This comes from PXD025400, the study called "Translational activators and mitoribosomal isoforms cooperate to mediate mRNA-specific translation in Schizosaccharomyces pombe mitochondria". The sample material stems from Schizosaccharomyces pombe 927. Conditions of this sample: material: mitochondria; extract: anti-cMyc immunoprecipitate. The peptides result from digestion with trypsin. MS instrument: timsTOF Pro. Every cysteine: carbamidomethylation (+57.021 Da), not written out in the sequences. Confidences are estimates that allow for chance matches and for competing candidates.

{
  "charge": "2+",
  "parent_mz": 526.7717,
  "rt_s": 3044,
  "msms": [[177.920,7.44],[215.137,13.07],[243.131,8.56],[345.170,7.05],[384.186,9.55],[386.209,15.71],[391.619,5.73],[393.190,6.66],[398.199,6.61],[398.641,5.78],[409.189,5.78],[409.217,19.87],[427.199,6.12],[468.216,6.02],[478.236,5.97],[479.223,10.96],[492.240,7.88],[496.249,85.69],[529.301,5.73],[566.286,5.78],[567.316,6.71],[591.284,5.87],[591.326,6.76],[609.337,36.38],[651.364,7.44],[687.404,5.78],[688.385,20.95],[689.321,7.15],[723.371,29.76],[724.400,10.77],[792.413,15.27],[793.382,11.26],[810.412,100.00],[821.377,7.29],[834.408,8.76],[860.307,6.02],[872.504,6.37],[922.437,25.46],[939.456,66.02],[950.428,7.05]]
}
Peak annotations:
| m/z | ion |
|---|---|
| 810.41 | y7 |
| 496.25 | y4 |
| 939.46 | y8 |
| 609.34 | y5 |
| 723.37 | y6 |
| 922.44 | y8-NH3 |
| 409.22 | y3 |
| 792.41 | y7-H2O |
| 215.14 | a2 |
| 793.38 | y7-NH3 |
| 479.22 | y4-NH3 |
| 243.13 | b2 |
| 591.33 | y5-H2O |
| 478.24 | y4-H2O |
Leading candidate: LESNISFSR
Probability: 99%
PTMs: none; Calculated monoisotopic mass: 1051.5298 Da; Mass error: -0.9 ppm; Cleavages seen: 6 of 8; Species: Schizosaccharomyces pombe; Order taken from the database: F7-R9